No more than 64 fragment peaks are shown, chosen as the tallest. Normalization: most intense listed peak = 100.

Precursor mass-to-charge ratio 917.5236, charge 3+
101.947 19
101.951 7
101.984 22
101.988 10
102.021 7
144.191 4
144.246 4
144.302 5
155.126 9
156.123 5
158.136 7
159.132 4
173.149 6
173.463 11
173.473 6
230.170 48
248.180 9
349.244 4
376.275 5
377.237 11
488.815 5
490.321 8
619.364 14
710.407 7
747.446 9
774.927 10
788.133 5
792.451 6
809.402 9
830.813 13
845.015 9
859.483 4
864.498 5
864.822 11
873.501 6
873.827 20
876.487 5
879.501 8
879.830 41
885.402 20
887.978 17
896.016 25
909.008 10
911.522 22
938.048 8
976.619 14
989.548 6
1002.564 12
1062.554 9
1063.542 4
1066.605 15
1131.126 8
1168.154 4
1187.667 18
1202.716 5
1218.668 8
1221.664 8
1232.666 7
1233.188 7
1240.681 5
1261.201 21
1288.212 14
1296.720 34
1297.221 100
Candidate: [+229.1629]-FLEK[+229.1629]PEEK[+229.1629]GEEK[+229.1629]EEL (99%)
Modifications: a TMT 6/10/11-plex tag on the N-terminus, a TMT 6/10/11-plex tag on K4, a TMT 6/10/11-plex tag on K8 and a TMT 6/10/11-plex tag on K12
Theoretical neutral mass: 2749.5561 Da
Mass error: -2.6 ppm
Backbone bonds with an ion: 9 of 14
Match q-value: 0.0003
From protein: protein disulfide-isomerase (CTHT_0065740, G0SGB6)
Protein positions: 358-372
Precursor neutral mass: 2749.549 Da
Order not shown by the fragments: P5-E6, G9-E10, K12-L15
Fragment matches:
intact tag: 230.170
a1: 349.244
b1: 377.237
b4²⁺: 488.815
b2: 490.321
b3: 619.364
y8²⁺: 710.407
y4: 747.446
y9²⁺: 774.927
b8²⁺: 845.015
y5: 876.487
y11²⁺: 887.978
precursor-H2O³⁺: 911.522
b10²⁺: 938.048
b4: 976.619
b11²⁺: 1002.564
y7: 1062.554
y12²⁺: 1066.605
y13²⁺: 1131.126
y14²⁺: 1187.667
b6: 1202.716

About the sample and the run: Sample organism: Thermochaetoides thermophila. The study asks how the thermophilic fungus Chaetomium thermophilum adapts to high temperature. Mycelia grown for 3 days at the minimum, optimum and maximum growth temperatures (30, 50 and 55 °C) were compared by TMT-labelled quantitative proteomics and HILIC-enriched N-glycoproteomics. Recorded for this sample: strain: CGMCC 3.17990; material: mycelium; medium: CCM medium; time: 3 days growth; temperature: 30, 50 and 55 °C mixed in one TMT set; fraction: 7. Enzymatic digestion was performed using trypsin. Spectra were recorded on Q Exactive Plus using HCD fragmentation.